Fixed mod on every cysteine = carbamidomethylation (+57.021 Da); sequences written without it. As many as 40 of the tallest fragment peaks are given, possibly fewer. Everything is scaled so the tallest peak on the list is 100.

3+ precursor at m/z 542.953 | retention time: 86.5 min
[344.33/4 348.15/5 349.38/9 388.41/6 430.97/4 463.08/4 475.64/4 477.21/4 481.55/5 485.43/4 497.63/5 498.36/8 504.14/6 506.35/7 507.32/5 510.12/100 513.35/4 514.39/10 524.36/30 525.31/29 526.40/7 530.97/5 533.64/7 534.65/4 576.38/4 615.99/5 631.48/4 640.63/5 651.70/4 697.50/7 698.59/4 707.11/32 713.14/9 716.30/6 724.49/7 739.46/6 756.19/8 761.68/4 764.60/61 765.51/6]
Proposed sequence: VPT[Formyl]AIHQLYLDSNK
Posterior probability: 55%
Alternative assignments: [Formyl]-VPTAIHQLYLDSNK, probability 35%
The doubt is over which residue is modified.
Source protein: Prolargin (PRELP, P51888)
Location: 240-253
Taxon: Homo sapiens
Observed mass: 1625.837 Da
Peak annotations, taking the likeliest candidate:
348.15	y3+
463.08	y4+
510.12	b5+ or y13+++
576.38	y5+
739.46	y6+
764.60	y13++

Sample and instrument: The sample was obtained from Homo sapiens. Experimental condition: material: carotid atherosclerotic plaque tissue; clinical group: carotid atherosclerosis; method: SDS-PAGE in-gel tryptic digest, label-free LC-MS/MS; fraction: gel band 9. Digestion was done with trypsin. Fragmented by CID. Fragment masses are of low resolution, good to about 0.5 m/z.